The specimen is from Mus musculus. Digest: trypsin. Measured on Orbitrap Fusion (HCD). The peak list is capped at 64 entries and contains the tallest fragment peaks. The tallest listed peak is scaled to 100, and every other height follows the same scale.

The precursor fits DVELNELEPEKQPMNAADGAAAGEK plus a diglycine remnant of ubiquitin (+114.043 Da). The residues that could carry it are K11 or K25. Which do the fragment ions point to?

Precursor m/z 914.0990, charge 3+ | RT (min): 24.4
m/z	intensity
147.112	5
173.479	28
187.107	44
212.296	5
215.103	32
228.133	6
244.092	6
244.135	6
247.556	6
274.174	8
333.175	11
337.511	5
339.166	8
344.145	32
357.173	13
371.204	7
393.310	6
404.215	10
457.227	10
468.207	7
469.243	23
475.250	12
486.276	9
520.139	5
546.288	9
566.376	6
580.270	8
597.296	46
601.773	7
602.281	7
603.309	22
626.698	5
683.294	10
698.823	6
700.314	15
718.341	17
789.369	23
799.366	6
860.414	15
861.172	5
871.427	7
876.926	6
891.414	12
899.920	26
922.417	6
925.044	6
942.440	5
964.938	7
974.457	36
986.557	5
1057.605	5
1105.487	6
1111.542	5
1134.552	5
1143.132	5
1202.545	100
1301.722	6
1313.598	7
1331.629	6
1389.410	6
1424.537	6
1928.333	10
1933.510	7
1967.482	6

The assignment to K11 agrees with y7 at 603.309, y9 at 789.369 and y13 at 1202.545, while the assignment to K25 does not. With the modification at K11, the peptide reads DVELNELEPEK[GG]QPMNAADGAAAGEK.

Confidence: 99%
Peaks accounted for:
- y1, 147.11
- y3, 333.18
- y4, 404.22
- y5, 475.25
- y6, 546.29
- y7, 603.31
- y8, 718.34
- y9, 789.37
- y10, 860.41
- y11, 974.46
- y12, 1105.49
- y13, 1202.55
- y13++, 601.77
- y17++, 899.92
- b2, 215.10
- b3, 344.15
- b4, 457.23
- b6, 700.31
- b8, 942.44
- y17-NH3++, 891.41
- b6-NH3, 683.29
- a2, 187.11
- internal LN, 228.13
- internal NE, 244.09
- internal ELN-H2O, 339.17
- internal ELN, 357.17
- internal K[GG]Q, 371.20
- internal PEK[GG], 469.24
- internal PEK[GG]Q, 597.30